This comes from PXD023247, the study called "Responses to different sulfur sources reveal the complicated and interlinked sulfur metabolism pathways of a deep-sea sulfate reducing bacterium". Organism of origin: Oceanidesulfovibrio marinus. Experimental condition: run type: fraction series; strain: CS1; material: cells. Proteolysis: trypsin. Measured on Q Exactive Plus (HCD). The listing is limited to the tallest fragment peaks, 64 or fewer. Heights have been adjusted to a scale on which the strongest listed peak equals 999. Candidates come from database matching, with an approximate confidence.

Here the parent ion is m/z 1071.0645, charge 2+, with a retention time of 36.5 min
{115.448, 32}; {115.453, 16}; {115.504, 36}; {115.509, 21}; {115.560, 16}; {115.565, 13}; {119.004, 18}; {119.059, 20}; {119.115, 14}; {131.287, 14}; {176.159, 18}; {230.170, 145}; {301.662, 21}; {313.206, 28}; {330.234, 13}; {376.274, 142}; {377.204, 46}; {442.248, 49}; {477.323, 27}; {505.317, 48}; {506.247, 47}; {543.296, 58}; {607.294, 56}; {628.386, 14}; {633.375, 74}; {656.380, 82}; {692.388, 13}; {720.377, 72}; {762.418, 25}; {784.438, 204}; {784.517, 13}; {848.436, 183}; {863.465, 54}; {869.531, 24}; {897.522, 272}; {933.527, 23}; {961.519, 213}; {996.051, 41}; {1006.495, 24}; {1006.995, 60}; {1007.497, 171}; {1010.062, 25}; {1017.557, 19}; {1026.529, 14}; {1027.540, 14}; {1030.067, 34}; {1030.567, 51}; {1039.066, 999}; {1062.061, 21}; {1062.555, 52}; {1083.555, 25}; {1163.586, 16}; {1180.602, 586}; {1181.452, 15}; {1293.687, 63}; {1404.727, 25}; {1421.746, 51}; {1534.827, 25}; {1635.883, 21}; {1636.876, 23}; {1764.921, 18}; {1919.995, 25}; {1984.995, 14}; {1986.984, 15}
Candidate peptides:
* (tmt)-M(ox)ETIQIPGYTEQEK(tmt) (confident, 99%)
PTMs: a TMT 6/10/11-plex tag on the N-terminus, oxidation on M1 and a TMT 6/10/11-plex tag on K14 | Molecular formula: C88[13C]8H155N19[15N]2O31S | Precursor mass error: +0.8 ppm | Explained intensity: 81% | Bond coverage: 13 of 13 | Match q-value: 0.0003 | Neutral mass: 2140.114 Da | Residues whose order the peaks leave open: none
Peak labels:
{115.448, 32} "?"; {115.453, 16} "?"; {115.504, 36} "?"; {115.509, 21} "?"; {115.560, 16} "?"; {115.565, 13} "?"; {119.004, 18} "?"; {119.059, 20} "?"; {119.115, 14} "?"; {131.287, 14} "?"; {176.159, 18} "?"; {230.170, 145} "tag ion"; {301.662, 21} "?"; {313.206, 28} "?"; {330.234, 13} "?"; {376.274, 142} "y1"; {377.204, 46} "b1"; {442.248, 49} "b2-CH4SO"; {477.323, 27} "?"; {505.317, 48} "y2"; {506.247, 47} "b2"; {543.296, 58} "b3-CH4SO"; {607.294, 56} "b3"; {628.386, 14} "?"; {633.375, 74} "y3"; {656.380, 82} "b4-CH4SO"; {692.388, 13} "a4"; {720.377, 72} "b4"; {762.418, 25} "y4"; {784.438, 204} "b5-CH4SO"; {784.517, 13} "?"; {848.436, 183} "b5"; {863.465, 54} "y5"; {869.531, 24} "?"; {897.522, 272} "b6-CH4SO"; {933.527, 23} "a6"; {961.519, 213} "b6"; {996.051, 41} "?"; {1006.495, 24} "?"; {1006.995, 60} "?"; {1007.497, 171} "?"; {1010.062, 25} "?"; {1017.557, 19} "?"; {1026.529, 14} "y6"; {1027.540, 14} "y6 isotope"; {1030.067, 34} "?"; {1030.567, 51} "?"; {1039.066, 999} "p-CH4SO^2"; {1062.061, 21} "p-H2O^2"; {1062.555, 52} "p-NH3^2"; {1083.555, 25} "y7"; {1163.586, 16} "y8-NH3"; {1180.602, 586} "y8"; {1181.452, 15} "?"; {1293.687, 63} "y9"; {1404.727, 25} "y10-NH3"; {1421.746, 51} "y10"; {1534.827, 25} "y11"; {1635.883, 21} "y12"; {1636.876, 23} "y12 isotope"; {1764.921, 18} "y13"; {1919.995, 25} "?"; {1984.995, 14} "?"; {1986.984, 15} "?"